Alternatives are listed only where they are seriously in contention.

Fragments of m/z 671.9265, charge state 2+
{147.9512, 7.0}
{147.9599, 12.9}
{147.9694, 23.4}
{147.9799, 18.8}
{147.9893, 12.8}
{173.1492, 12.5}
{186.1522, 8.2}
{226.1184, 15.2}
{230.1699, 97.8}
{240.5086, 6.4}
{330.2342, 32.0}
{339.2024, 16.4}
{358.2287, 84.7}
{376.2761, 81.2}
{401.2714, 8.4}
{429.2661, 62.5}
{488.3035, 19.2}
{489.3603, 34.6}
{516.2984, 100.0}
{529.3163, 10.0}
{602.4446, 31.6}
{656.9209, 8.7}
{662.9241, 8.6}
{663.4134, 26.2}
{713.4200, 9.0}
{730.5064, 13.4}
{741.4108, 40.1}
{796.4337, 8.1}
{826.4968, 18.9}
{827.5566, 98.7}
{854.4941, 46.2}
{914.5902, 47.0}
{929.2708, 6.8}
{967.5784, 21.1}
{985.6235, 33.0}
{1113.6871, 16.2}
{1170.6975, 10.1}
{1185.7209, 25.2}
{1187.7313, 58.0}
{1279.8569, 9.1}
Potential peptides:
  (tmt)-QASPQLIK(tmt) (prob. 0.99)
Formula: C55[13C]8H109N13[15N]2O16; Theoretical neutral mass: 1341.8386 Da; Share of listed intensity explained: 79%; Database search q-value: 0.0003
Fragment matches:
{147.9512, 7.0} <?>
{147.9599, 12.9} <?>
{147.9694, 23.4} <?>
{147.9799, 18.8} <?>
{147.9893, 12.8} <?>
{173.1492, 12.5} <?>
{186.1522, 8.2} <?>
{226.1184, 15.2} <internal-PQ>
{230.1699, 97.8} <cleaved tag>
{240.5086, 6.4} <?>
{330.2342, 32.0} <a1>
{339.2024, 16.4} <internal-PQL>
{358.2287, 84.7} <b1>
{376.2761, 81.2} <y1>
{401.2714, 8.4} <a2>
{429.2661, 62.5} <b2>
{488.3035, 19.2} <a3>
{489.3603, 34.6} <y2>
{516.2984, 100.0} <b3>
{529.3163, 10.0} <?>
{602.4446, 31.6} <y3>
{656.9209, 8.7} <?>
{662.9241, 8.6} <prec-H2O²⁺>
{663.4134, 26.2} <prec-NH3²⁺>
{713.4200, 9.0} <a5>
{730.5064, 13.4} <y4>
{741.4108, 40.1} <b5>
{796.4337, 8.1} <?>
{826.4968, 18.9} <a6>
{827.5566, 98.7} <y5>
{854.4941, 46.2} <b6>
{914.5902, 47.0} <y6>
{929.2708, 6.8} <?>
{967.5784, 21.1} <b7>
{985.6235, 33.0} <y7>
{1113.6871, 16.2} <?>
{1170.6975, 10.1} <?>
{1185.7209, 25.2} <?>
{1187.7313, 58.0} <?>
{1279.8569, 9.1} <?>

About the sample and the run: Sampled organism(s): Canis lupus familiaris. The sample: strain: MDCK-II. Proteolysis: trypsin. What were the spectra measured on? Orbitrap Fusion Lumos.